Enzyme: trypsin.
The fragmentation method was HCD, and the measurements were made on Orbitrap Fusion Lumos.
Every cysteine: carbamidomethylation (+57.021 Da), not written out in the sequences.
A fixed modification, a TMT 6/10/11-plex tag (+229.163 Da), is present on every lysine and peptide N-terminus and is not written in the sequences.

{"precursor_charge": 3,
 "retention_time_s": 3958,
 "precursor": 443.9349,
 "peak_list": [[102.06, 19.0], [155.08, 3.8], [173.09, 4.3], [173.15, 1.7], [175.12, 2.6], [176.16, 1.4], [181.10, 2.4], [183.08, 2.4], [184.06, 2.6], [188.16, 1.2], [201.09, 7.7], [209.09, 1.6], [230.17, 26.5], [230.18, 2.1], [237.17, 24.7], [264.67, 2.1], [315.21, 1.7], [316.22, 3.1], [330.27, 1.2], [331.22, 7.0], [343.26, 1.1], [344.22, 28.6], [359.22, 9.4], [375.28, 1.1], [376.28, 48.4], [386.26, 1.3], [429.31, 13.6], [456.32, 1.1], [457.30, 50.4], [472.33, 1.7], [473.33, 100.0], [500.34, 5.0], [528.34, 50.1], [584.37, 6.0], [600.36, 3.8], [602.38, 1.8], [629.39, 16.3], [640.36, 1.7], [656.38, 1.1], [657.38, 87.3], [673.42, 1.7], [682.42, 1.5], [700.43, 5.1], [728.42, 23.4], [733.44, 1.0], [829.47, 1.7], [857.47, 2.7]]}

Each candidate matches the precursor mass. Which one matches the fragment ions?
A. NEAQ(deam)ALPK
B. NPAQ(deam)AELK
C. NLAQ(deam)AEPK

C
Matches among the b and y ions: 5 for A, 2 for B and 11 for C.

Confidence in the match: confident
Interpreted peaks:
mz,ion
102.06,immonium E
173.09,int(AQ(deam)-CO)
201.09,int(AQ(deam))
230.17,whole tag
237.17,y2^2+
316.22,a1
344.22,b1
376.28,y1
429.31,a2
457.30,b2
473.33,y2
500.34,a3
528.34,b3
584.37,y3-H2O
602.38,y3
629.39,a4
640.36,b4-NH3
656.38,y4-NH3
657.38,b4
673.42,y4
700.43,a5
728.42,b5
829.47,a6
857.47,b6